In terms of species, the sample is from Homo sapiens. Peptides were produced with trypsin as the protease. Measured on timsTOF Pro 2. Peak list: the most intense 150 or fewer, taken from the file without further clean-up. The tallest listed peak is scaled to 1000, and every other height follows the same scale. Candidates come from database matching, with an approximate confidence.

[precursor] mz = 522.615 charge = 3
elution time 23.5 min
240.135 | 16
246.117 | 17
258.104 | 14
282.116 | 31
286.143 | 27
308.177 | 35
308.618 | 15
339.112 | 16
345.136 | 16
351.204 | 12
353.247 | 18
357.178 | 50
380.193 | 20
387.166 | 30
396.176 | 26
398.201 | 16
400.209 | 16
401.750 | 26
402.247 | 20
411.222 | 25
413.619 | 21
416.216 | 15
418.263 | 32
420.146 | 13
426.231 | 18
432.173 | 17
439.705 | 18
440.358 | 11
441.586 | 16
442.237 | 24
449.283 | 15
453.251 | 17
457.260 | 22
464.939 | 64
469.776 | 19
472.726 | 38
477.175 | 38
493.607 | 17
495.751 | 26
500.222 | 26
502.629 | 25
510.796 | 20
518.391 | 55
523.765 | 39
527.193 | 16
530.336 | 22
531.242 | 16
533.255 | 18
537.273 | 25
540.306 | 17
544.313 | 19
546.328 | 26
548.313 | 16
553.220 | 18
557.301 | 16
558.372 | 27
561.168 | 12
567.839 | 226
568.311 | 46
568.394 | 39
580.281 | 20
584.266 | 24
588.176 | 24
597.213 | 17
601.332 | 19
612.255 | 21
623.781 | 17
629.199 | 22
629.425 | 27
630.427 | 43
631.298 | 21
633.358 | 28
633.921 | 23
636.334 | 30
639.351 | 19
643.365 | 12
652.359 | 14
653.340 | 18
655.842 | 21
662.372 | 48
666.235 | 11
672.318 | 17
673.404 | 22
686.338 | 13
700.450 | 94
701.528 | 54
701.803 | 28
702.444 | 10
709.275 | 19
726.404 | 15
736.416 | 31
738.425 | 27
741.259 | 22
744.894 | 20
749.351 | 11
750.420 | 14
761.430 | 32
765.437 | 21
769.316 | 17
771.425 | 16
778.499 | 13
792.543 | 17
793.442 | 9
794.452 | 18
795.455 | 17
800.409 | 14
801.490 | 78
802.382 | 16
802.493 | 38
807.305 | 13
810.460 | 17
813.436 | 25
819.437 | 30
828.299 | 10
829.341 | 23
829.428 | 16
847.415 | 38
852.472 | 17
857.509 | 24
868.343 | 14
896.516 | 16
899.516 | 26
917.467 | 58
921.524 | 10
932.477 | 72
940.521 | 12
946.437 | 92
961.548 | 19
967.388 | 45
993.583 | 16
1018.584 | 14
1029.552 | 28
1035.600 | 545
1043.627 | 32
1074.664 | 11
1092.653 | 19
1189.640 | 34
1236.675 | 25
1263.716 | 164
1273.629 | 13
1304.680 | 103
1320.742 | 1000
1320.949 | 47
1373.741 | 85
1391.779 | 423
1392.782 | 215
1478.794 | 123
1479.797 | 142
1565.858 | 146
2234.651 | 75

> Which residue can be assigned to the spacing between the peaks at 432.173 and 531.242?
Taking the difference yields 99.069, in agreement with valine (V), residue mass 99.068.

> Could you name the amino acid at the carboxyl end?
Arginine, i.e. R.

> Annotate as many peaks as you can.
357.178 (int AGEV), 432.173 (b5), 442.237 (y4-18), 469.776 (y8^2+), 493.607 (y14^3+), 531.242 (b6), 557.301 (y5), 567.839 (y10^2+), 652.359 (y12-17^2+), 793.442 (y7-17), 810.460 (y7), 921.524 (y8-17), 1018.584 (y9-17), 1035.600 (y9), 1263.716 (y11), 1273.629 (b13-17), 1320.742 (y12), 1373.741 (b14-18), 1391.779 (y13), 1392.782 (y13 isotope), 1478.794 (y14), 1479.797 (y14 isotope)

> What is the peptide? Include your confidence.
SSAGEVPKPRPPSTR (confident, 98%)